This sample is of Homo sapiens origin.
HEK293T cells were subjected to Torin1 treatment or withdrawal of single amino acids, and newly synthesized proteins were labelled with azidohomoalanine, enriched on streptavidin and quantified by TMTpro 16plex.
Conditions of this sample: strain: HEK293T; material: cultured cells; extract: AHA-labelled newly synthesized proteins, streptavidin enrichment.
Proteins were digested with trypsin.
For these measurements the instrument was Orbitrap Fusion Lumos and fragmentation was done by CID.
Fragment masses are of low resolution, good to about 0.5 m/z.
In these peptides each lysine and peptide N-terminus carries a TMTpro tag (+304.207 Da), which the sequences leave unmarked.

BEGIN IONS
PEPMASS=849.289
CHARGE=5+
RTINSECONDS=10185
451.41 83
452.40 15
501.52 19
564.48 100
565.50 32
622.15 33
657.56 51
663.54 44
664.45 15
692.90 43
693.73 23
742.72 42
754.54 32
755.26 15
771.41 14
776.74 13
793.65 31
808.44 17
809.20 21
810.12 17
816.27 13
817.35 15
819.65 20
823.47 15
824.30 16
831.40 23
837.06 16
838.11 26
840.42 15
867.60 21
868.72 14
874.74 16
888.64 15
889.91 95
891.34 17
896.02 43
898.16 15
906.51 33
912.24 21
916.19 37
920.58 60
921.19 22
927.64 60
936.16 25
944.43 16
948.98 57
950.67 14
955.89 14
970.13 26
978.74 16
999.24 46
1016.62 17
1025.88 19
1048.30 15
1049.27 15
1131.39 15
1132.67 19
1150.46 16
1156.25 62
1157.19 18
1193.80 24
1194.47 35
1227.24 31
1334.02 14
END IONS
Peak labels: 451.41 y1 +K | 564.48 y2 +I | 663.54 y3 +V | 776.74 y4 +I | 920.58 y19^3+ | 817.35 b5 | 888.64 b6 +A | 1131.39 b16^2+ | 1334.02 b19^2+ +YEI | 1016.62 y7-17 | 452.40 y1 isotope | 565.50 y2 isotope | 664.45 y3 isotope
Leading candidate: VADNLAIQLAAVTEDKYEILQSVDDAAIVIK as its M+1 isotope (confidence 0.80) / something else (confidence 0.20)